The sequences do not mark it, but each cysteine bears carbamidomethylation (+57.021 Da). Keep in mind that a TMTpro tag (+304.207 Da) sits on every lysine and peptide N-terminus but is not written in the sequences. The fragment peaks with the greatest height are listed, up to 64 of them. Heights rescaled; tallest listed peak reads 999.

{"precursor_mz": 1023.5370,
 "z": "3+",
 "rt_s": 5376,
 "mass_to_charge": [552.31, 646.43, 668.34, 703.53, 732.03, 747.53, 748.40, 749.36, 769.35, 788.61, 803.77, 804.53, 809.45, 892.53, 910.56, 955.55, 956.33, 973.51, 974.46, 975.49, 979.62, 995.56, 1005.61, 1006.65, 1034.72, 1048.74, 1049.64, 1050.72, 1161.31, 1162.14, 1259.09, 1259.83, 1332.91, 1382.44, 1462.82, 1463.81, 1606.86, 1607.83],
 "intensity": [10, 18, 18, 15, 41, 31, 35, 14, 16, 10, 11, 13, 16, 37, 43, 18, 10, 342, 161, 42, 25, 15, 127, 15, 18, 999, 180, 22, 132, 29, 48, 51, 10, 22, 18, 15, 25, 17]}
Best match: EGDALELTCEAIGKPQPVM(ox)VTW [0.90]
Modifications: oxidation on M19
Calculated monoisotopic mass: 3067.5855 Da
Precursor mass error: +1.2 ppm
Intensity explained: 70%
Cleavages seen: 6 of 21
Protein's organism: Homo sapiens
Observed mass: 3067.589 Da
Order not fixed by the main ion series: E1-A11, G13-K14, P15-Q16, P17-V18, M19-V20, T21-W22
Fragment annotation:
748.40	y6
973.51	y8
732.03	y10^2+
747.53	b11^2+
1606.86	b12
1048.74	b14^2+
1161.31	b16^2+
1259.09	b18^2+
1382.44	b20^2+
749.36	y6 13C
974.46	y8 13C
1607.83	b12 13C

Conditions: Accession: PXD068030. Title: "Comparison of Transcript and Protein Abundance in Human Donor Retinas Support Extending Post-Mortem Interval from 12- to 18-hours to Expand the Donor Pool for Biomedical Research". The sample material stems from Homo sapiens. Experimental condition: material: retina (macular punch inferior to fovea); mixed in multiplex: post-mortem interval 12 h and 18 h, 7 donors; fraction: high pH fraction 26% acetonitrile. The proteins were cleaved with trypsin. Instrument and fragmentation method: Orbitrap Eclipse, CID. Fragment masses are of low resolution, good to about 0.5 m/z.